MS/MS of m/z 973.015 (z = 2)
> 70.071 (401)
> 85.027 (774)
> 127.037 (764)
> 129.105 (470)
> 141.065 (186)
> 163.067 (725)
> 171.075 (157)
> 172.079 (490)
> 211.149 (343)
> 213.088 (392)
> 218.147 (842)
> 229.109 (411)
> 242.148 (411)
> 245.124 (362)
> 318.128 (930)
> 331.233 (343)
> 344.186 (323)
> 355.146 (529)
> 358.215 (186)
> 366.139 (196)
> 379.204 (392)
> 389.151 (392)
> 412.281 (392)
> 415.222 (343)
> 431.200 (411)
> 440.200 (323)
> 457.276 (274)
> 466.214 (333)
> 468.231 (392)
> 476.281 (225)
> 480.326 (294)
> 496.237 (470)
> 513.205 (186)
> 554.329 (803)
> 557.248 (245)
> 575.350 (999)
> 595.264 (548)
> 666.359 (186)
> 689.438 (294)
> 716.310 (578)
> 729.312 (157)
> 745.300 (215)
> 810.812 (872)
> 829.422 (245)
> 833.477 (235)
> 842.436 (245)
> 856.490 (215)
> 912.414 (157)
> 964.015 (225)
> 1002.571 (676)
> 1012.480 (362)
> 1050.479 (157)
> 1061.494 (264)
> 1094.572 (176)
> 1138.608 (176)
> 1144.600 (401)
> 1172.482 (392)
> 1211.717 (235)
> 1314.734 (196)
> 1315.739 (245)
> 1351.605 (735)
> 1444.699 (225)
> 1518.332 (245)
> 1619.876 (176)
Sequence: STELAENVVDAGAIPFLAK - very likely
Modified residues: none | Formula: C87H141N21O29 | Calculated monoisotopic mass: 1944.0204 Da | Species: Apis mellifera | Cleavage: one end was not made by the enzyme
Explained peaks: {"y2": 218.147, "y3": 331.233, "y5": 575.350, "y10": 1002.571, "y13": 1314.734, "b3": 318.128, "b2-H2O": 171.075, "prec-H2O(2+)": 964.015, "y13 iso1": 1315.739}

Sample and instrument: The biological source of the sample is Apis mellifera. Semen from mature males pooled, sperm pelleted by repeated centrifugation in Hayes solution; trypsin digestion; MudPIT: strong cation exchange then C18 reverse-phase HPLC on Agilent QTOF; 2D PAGE spots on C18 with Agilent ion trap. Conditions of this sample: material: sperm; time: adult male, 2-3 weeks after emergence; method: MudPIT, strong cation exchange then C18, Agilent QTOF. Protein cleavage by trypsin.